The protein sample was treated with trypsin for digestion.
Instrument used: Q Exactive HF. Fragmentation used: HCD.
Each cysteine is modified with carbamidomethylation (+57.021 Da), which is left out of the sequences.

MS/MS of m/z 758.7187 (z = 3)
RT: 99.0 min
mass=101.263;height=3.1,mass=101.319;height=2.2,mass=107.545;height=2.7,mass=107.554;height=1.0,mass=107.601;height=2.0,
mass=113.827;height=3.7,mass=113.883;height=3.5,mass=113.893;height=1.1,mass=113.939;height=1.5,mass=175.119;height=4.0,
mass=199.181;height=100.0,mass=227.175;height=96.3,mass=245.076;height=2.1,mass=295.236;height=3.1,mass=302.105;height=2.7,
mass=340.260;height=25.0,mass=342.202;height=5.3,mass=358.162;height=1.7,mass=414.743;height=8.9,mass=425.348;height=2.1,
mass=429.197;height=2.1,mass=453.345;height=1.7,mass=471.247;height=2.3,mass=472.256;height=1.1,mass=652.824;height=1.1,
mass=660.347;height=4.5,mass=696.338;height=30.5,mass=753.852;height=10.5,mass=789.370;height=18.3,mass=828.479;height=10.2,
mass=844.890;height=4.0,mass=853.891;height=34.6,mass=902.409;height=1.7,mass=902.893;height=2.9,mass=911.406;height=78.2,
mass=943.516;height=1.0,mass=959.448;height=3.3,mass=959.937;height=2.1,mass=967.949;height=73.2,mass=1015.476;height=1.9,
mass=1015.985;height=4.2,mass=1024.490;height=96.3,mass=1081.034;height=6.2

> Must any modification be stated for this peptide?
No.

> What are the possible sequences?
* IIILDEADSMTEDAQNALRR - firm, 99%

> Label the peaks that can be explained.
199.181,a2
227.175,b2
1024.490,y18^2
911.406,y16^2
967.949,y17^2
853.891,y15^2
696.338,y12^2
340.260,b3
789.370,y14^2
753.852,y13^2
828.479,y7
414.743,y7^2
1081.034,y19^2
342.202,internal ILD
1015.985,y18-17^2
175.119,y1
844.890,y15-18^2
902.893,y16-17^2
471.247,internal ILDE
425.348,a4
245.076,internal DE
429.197,internal LDEA
1015.476,y18-18^2
453.345,b4
358.162,internal LDE
652.824,y11^2
472.256,y8^2

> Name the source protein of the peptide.
Replication factor C subunit 4 (RFC4, Q93ZX1), residues 118 to 137; number of other genes with the same peptide: 1.